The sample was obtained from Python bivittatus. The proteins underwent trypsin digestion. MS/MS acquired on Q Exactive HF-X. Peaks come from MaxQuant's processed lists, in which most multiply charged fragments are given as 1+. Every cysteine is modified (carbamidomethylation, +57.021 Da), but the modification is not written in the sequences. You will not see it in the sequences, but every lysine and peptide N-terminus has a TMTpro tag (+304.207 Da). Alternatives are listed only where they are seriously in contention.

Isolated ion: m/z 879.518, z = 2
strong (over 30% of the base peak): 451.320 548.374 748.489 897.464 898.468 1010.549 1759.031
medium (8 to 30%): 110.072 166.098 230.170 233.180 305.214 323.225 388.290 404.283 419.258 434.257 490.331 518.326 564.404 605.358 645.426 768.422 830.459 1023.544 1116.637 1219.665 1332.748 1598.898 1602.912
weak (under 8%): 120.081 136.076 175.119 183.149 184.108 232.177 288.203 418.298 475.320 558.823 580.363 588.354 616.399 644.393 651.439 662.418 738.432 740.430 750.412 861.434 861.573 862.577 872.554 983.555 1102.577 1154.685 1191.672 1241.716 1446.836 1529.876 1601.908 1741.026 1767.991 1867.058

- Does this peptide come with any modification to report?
  No.

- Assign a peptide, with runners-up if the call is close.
  NVSYEIPSLK
Match confidence: 99%

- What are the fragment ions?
  136.076 Y immonium, 305.214 whole tag, 419.258 b1, 451.320 y1, 490.331 a2, 518.326 b2, 564.404 y2, 605.358 b3, 651.439 y3, 740.430 a4, 748.489 y4, 750.412 b4-18, 768.422 b4, 861.573 y5, 897.464 b5, 1010.549 b6